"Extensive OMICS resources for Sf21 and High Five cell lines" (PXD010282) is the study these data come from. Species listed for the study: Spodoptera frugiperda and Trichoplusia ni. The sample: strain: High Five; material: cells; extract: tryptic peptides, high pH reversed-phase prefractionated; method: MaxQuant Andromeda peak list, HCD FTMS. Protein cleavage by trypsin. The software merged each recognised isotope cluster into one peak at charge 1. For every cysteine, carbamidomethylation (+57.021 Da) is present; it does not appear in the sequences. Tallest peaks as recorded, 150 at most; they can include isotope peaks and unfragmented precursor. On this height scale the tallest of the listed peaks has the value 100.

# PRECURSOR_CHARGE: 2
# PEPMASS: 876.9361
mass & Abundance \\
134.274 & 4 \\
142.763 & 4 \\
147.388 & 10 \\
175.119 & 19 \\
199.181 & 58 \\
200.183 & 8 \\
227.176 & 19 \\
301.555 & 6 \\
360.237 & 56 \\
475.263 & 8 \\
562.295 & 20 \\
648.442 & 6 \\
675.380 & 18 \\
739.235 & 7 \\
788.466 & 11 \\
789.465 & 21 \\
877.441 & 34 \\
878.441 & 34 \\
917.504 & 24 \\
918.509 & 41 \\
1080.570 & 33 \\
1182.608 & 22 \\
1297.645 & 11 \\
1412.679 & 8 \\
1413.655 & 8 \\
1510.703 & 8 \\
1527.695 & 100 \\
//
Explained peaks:
m/z 175.119: y1
m/z 199.181: a2
m/z 200.183: a2 isotope
m/z 227.176: b2
m/z 360.237: y3
m/z 475.263: y4
m/z 562.295: y5
m/z 675.380: y6
m/z 788.466: y7
m/z 917.504: y8
m/z 1080.570: y9
Best hit: IIDDDTYEIISN[+0.9840]GKR
Confidence: 0.99
Chemical formula: C75H121N19O29
Theoretical neutral mass: 1751.8578 Da
Precursor mass error: -0.1 ppm
Explained intensity: 46%
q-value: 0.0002
Source protein: Flavin-containing monooxygenase (LOC113494838, A0A7E5VLR0)
Taxon: Trichoplusia ni
Neutral mass: 1751.858 Da
Residues the ladder does not order: D3-T6, G13-K14